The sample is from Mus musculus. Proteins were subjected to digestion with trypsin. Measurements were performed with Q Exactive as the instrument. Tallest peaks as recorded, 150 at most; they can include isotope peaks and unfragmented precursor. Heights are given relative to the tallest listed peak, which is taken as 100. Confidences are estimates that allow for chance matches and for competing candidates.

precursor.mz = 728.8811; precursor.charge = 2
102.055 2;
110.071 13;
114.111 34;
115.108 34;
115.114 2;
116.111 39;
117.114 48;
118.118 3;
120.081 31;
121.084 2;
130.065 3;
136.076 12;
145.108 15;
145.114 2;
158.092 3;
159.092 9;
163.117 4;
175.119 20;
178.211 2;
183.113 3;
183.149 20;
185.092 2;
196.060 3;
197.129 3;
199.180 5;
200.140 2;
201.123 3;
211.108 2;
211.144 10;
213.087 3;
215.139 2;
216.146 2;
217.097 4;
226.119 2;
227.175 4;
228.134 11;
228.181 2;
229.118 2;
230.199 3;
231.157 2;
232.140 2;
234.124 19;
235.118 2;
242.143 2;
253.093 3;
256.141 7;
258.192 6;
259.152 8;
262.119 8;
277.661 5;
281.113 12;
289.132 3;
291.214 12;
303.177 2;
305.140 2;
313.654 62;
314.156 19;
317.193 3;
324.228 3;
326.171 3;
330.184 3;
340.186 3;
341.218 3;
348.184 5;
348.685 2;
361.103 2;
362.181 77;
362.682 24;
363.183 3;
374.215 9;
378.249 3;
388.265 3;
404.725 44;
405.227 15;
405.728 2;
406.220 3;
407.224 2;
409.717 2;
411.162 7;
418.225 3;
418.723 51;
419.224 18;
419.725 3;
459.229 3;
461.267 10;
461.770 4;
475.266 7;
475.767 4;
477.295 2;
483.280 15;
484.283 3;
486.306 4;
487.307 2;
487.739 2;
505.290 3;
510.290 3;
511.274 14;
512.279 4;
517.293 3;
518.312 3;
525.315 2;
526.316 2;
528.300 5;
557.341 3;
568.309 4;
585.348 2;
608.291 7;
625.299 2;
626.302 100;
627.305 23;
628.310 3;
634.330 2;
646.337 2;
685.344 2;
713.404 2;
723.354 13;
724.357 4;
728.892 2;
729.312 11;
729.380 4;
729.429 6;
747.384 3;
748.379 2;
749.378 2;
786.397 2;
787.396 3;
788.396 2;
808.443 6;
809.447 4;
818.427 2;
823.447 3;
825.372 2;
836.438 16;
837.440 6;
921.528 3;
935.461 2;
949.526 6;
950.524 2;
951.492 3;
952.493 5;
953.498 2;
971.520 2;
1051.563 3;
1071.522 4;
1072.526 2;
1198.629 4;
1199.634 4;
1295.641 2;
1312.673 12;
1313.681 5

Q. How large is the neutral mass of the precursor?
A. Applying (m/z − 1.00728) × 2 yields 1455.748 Da.

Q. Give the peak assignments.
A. y(2) = 281.11; b(1) = 216.15; b(2) = 317.19; b(3) = 374.22; b(4) = 511.27; b(5) = 626.30; b(6) = 723.35; b(6)^2 = 362.18; b(7) = 836.44; b(7)^2 = 418.72; b(8) = 949.53; b(8)^2 = 475.27; b(5)-H2O = 608.29; b(7)-H2O = 818.43; b(7)-H2O^2 = 409.72; a(4) = 483.28; a(7) = 808.44; a(8) = 921.53; int(PI-CO) = 183.15; int(DP-CO) = 185.09; int(II-CO) = 199.18; int(LN-CO) = 200.14; int(PI) = 211.14; int(DP) = 213.09; int(II) = 227.18; int(LN) = 228.13; int(NF-CO) = 234.12; int(HD) = 253.09; int(NF) = 262.12; int(PII) = 324.23; int(DPI) = 326.17; int(ILN) = 341.22; int(TGHD) = 411.16; immonium H = 110.07; immonium F = 120.08; tag ion = 145.11; reporter ion = 114.11; reporter ion = 115.11; reporter ion = 115.11; reporter ion = 116.11; reporter ion = 117.11; reporter ion isotope = 118.12; immonium F isotope = 121.08; b(6)^2 isotope = 362.68; b(6)^2 2nd isotope = 363.18; b(7)^2 isotope = 419.22; b(7)^2 2nd isotope = 419.73; b(8)^2 isotope = 475.77; a(4) isotope = 484.28; b(4) isotope = 512.28; b(5) isotope = 627.31; b(5) 2nd isotope = 628.31; b(6) isotope = 724.36; a(7) isotope = 809.45; b(7) isotope = 837.44; b(8) isotope = 950.52

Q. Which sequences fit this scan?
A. [iTRAQ4plex]-ATGHDPIILNFD
Match probability: 0.99